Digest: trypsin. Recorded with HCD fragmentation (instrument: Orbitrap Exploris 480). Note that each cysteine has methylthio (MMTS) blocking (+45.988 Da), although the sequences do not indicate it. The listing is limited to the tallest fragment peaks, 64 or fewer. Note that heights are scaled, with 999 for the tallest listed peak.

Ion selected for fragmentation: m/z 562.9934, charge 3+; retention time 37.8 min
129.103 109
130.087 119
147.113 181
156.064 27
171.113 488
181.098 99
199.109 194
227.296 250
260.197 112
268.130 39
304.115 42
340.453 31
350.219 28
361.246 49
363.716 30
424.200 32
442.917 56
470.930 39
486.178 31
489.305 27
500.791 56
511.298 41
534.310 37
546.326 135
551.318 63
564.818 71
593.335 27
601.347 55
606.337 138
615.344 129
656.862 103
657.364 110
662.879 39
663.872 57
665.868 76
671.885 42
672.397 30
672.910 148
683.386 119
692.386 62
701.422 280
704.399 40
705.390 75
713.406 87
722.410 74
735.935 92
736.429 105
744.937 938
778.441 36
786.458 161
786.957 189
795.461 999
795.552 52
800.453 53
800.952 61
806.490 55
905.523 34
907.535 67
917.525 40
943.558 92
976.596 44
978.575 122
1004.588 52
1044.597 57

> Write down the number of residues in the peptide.
Its length is 16 residues.

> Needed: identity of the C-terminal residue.
Lysine (K).

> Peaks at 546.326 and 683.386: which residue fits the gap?
It works out to 137.060, which fits histidine (H) (residue mass 137.059).

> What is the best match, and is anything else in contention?
PTSGPLRPVVHGQTLK, 0.99

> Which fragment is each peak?
147.113 y1 +K
260.197 y2 +L
361.246 y3 +T
489.305 y4 +Q
546.326 y5 +G
683.386 y6 +H
978.575 y9 +PVV
672.910 y12^2 +PLR
701.422 y13^2 +G
744.937 y14^2 +S
795.461 y15^2 +T
199.109 b2 +PT
905.523 b9
1004.588 b10 +V
663.872 b13^2 +HGQ
129.103 y1-18
130.087 y1-17
735.935 y14-18^2
736.429 y14-17^2
786.458 y15-18^2
181.098 b2-18
268.130 b3-18
705.390 b14-18^2
171.113 a2
976.596 a10
786.957 y15-18^2+i

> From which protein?
Large ribosomal subunit protein eL13z (RPL13B, P41127), residues 48 to 63; it is shared, with other genes numbering 5.

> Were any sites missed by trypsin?
Missed sites: 0.

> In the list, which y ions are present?
y1, y2, y3, y4, y5, y6, y9, y12, y13, y14 and y15.